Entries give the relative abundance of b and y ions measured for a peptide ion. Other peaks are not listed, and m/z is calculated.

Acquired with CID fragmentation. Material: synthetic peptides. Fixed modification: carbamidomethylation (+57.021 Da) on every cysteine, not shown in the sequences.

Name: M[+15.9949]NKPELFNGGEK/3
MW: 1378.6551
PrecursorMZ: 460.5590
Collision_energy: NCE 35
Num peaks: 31
138.581 1 y2(2+)
147.113 4 y1
167.092 3 y3(2+)
244.120 5 b4(2+)
252.624 11 y5(2+)
262.086 11 b2
308.642 7 b5(2+)
326.158 40 y6(2+)
333.177 15 y3
365.184 59 b6(2+)
382.701 22 y7(2+)
390.181 49 b3
390.198 49 y4
447.222 2 y8(2+)
487.233 36 b4
495.739 31 b8(2+)
495.748 31 y9(2+)
504.241 100 y5
524.250 7 b9(2+)
552.761 3 b10(2+)
616.276 47 b5
616.817 47 y11(2+)
617.282 32 b11(2+)
651.310 82 y6
729.360 29 b6
764.394 16 y7
876.428 6 b7
893.436 1 y8
990.471 2 b8
990.489 2 y9
1104.514 1 b10

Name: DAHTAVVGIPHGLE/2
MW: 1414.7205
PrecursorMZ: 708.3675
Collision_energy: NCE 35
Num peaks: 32
261.145 2 y2
318.166 1 y3
324.130 7 b3
376.190 1 b8(2+)
411.229 1 y8(2+)
425.178 9 b4
455.225 8 y4
481.259 1 b10(2+)
496.215 18 b5
496.282 18 y10(2+)
549.788 8 b11(2+)
552.278 100 y5
578.299 45 b12(2+)
595.283 40 b6
615.336 46 y12(2+)
634.841 90 b13(2+)
650.854 71 y13(2+)
665.362 14 y6
694.352 47 b7
722.383 39 y7
751.373 30 b8
821.452 36 y8
864.457 84 b9
920.520 31 y9
961.510 1 b10
991.557 24 y10
1092.605 22 y11
1098.569 4 b11
1155.591 6 b12
1229.664 1 y12
1268.675 1 b13
1300.701 1 y13

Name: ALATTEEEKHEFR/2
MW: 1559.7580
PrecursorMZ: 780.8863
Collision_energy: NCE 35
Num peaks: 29
256.166 3 b3
322.187 49 y2
357.213 2 b4
423.217 3 y6(2+)
451.230 22 y3
458.261 2 b5
487.245 1 b9(2+)
552.259 4 y8(2+)
587.304 2 b6
588.289 100 y4
602.783 12 y9(2+)
620.296 1 b11(2+)
653.307 46 y10(2+)
688.826 62 y11(2+)
693.830 2 b12(2+)
716.346 75 b7
716.384 75 y5
745.368 20 y12(2+)
845.389 46 b8
845.426 46 y6
973.484 13 b9
974.469 42 y7
1103.512 31 y8
1110.543 1 b10
1204.559 28 y9
1239.585 38 b11
1305.607 15 y10
1376.644 6 y11
1386.654 9 b12

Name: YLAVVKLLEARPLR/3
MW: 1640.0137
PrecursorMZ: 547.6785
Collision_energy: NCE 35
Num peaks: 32
175.119 1 y1
193.132 1 y3(2+)
271.182 1 y4(2+)
277.155 9 b2
288.203 1 y2
306.701 22 y5(2+)
348.192 6 b3
371.222 1 y6(2+)
385.256 2 y3
394.257 1 b7(2+)
427.764 2 y7(2+)
447.260 3 b4
484.306 8 y8(2+)
515.321 1 b9(2+)
597.888 33 y10(2+)
612.394 1 y5
628.890 1 b11(2+)
647.422 25 y11(2+)
674.424 2 b6
677.416 2 b12(2+)
682.940 100 y12(2+)
733.958 1 b13(2+)
739.482 7 y13(2+)
741.437 1 y6
787.508 1 b7
854.521 1 y7
900.592 1 b8
967.605 1 y8
1029.634 3 b9
1095.700 1 y9
1100.671 1 b10
1194.768 1 y10

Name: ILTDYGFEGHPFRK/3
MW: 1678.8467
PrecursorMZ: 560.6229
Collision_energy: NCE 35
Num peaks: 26
227.175 8 b2
274.171 1 y4(2+)
303.214 1 y2
328.223 1 b3
371.211 3 y6(2+)
435.733 1 y7(2+)
443.250 1 b4
509.267 1 y8(2+)
537.778 5 y9(2+)
547.335 2 y4
606.313 1 b5
615.793 1 b11(2+)
619.309 6 y10(2+)
663.335 1 b6
676.823 6 y11(2+)
684.394 1 y5
689.327 1 b12(2+)
727.347 100 y12(2+)
741.415 3 y6
767.378 2 b13(2+)
783.889 8 y13(2+)
810.403 1 b7
870.458 1 y7
939.446 1 b8
996.467 1 b9
1017.526 1 y8

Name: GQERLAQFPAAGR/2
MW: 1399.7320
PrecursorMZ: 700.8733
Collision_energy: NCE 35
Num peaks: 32
232.140 4 y2
303.178 3 y3
315.130 4 b3
328.180 1 b6(2+)
373.701 1 y7(2+)
374.215 3 y4
392.209 1 b7(2+)
409.219 2 y8(2+)
465.743 2 b8(2+)
465.761 2 y9(2+)
471.231 71 b4
471.267 71 y5
514.270 5 b9(2+)
543.812 73 y10(2+)
549.788 3 b10(2+)
584.315 7 b5
585.307 7 b11(2+)
608.333 8 y11(2+)
618.336 36 y6
655.352 16 b6
672.363 7 y12(2+)
746.394 25 y7
783.411 28 b7
817.432 51 y8
930.479 100 b8
930.516 100 y9
1027.532 3 b9
1086.617 1 y10
1098.569 12 b10
1169.606 13 b11
1215.659 1 y11
1226.628 17 b12

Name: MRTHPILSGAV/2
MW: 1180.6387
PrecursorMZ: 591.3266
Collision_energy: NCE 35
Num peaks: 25
189.123 1 y2
246.145 1 y3
288.149 1 b2
312.158 1 b5(2+)
333.177 4 y4
368.700 9 b6(2+)
389.197 1 b3
397.232 1 y8(2+)
425.242 20 b7(2+)
446.261 8 y5
468.758 10 b8(2+)
497.269 38 b9(2+)
526.255 41 b4
532.787 100 b10(2+)
559.345 2 y6
623.308 1 b5
656.398 26 y7
736.392 22 b6
793.457 1 y8
849.476 23 b7
894.504 2 y9
936.508 2 b8
993.530 2 b9
1050.605 1 y10
1064.567 2 b10

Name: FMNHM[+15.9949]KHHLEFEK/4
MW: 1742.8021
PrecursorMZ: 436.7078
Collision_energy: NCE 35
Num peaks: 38
147.113 2 y1
212.116 1 y3(2+)
265.613 2 b4(2+)
268.141 1 y6(3+)
269.121 1 b6(3+)
276.155 1 y2
279.116 3 b2
313.828 1 y7(3+)
314.807 1 b7(3+)
333.179 5 y5(2+)
339.130 1 b5(2+)
360.494 2 b8(3+)
393.159 4 b3
398.188 11 b9(3+)
401.708 8 y6(2+)
403.178 1 b6(2+)
405.538 6 y9(3+)
423.224 6 y3
441.202 1 b10(3+)
451.224 4 y10(3+)
470.238 4 y7(2+)
471.707 2 b7(2+)
489.238 76 y11(3+)
530.218 2 b4
533.240 100 b12(3+)
540.237 8 b8(2+)
552.266 7 y4
596.779 1 b9(2+)
607.803 4 y9(2+)
661.300 4 b10(2+)
665.350 2 y5
676.332 1 y10(2+)
677.253 1 b5
733.354 1 y11(2+)
734.834 5 b11(2+)
802.409 1 y6
805.348 1 b6
939.468 1 y7

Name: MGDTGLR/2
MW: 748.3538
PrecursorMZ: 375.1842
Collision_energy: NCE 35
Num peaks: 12
175.119 8 y1
189.069 16 b2
288.203 4 y2
304.096 13 b3
309.664 1 y6(2+)
345.224 21 y3
405.144 8 b4
446.272 21 y4
462.165 3 b5
561.299 32 y5
575.249 3 b6
618.321 100 y6